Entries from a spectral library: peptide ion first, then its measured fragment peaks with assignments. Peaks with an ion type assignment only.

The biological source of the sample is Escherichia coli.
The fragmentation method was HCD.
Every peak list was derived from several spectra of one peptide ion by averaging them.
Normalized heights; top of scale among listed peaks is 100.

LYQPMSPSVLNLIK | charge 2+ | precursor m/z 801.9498
1198.688=100 = y11
1101.634=10 = y10
970.601=26 = y9
883.562=52 = y8
654.872=25 = y12-H2O++
624.375=9 = PSVLNL internal
487.324=13 = y4
442.285=9 = y8++
405.214=22 = b3
292.129=28 = YQ internal
277.155=48 = b2
260.197=11 = y2
249.160=94 = a2
229.100=11 = PM internal
201.106=12 = PM-CO internal
147.113=21 = y1
136.076=75 = immonium Y
130.087=10 = y1-NH3
129.102=14 = y1-H2O
Certainty: very strong, 99%

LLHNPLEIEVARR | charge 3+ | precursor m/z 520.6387
723.915=7 = y12++
667.373=52 = y11++
598.844=83 = y10++
590.332=13 = y10-NH3++
541.822=100 = y9++
482.947=8 = y12+++
445.252=61 = y11+++
372.232=12 = y6++
364.236=17 = b3
346.225=6 = b3-H2O
252.110=41 = HN internal
251.150=11 = LH internal
199.182=30 = a2
175.120=31 = y1
110.072=78 = immonium H
Certainty: very strong, 99%

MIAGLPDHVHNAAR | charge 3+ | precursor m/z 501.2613
1016.505=23 = y9
919.451=6 = y8
804.424=12 = y7
667.365=15 = y6
629.328=39 = y12++
593.810=9 = y11++
568.297=32 = y5
565.299=6 = y10++
508.756=64 = y9++
460.229=5 = y8++
449.215=4 = PDHV internal
431.240=8 = y4
402.716=21 = y7++
350.147=7 = PDH internal
245.133=16 = b2
217.138=100 = a2
213.087=4 = PD internal
175.120=12 = y1
143.083=11 = AA internal
115.087=13 = AA-CO internal
110.072=18 = immonium H
104.054=23 = immonium M
Certainty: very strong, 99%

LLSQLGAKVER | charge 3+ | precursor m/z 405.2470
772.473=21 = y7
659.388=28 = y6
602.365=4 = y5
550.829=7 = y10++
531.330=5 = y4
494.286=25 = y9++
441.765=4 = y8-H2O++
403.231=4 = y3
386.740=9 = y7++
330.197=4 = y6++
227.177=4 = b2
216.100=24 = SQ internal
199.182=26 = a2
175.120=13 = y1
112.088=3 = immonium R-NH3
101.072=8 = immonium Q
86.098=100 = immonium L/I
84.082=9 = immonium K-NH3
84.046=5 = immonium E-H2O
Certainty: very strong, 99%